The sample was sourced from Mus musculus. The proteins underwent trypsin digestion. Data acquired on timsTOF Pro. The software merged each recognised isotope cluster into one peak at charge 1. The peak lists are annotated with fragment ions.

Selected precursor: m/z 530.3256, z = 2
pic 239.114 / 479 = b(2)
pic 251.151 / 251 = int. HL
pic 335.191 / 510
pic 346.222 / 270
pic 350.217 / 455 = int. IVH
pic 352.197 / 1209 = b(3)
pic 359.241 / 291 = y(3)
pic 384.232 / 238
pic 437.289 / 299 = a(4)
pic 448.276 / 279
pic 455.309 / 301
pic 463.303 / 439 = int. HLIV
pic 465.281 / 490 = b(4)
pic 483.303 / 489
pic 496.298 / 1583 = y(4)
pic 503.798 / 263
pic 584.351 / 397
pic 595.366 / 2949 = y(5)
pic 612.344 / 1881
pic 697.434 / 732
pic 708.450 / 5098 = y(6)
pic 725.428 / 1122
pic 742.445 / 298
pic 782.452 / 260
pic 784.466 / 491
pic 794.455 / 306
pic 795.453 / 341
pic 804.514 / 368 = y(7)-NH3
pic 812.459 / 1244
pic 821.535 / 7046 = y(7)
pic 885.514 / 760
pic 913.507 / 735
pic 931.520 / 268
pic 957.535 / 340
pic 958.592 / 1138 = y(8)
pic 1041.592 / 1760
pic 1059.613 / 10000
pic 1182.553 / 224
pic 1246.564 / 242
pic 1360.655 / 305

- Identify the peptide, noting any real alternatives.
  THLIVHIAR [0.99]

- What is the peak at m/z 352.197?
  The ion b(3) accounts for m/z 352.197: the first 3 residues (THL), charge 1+.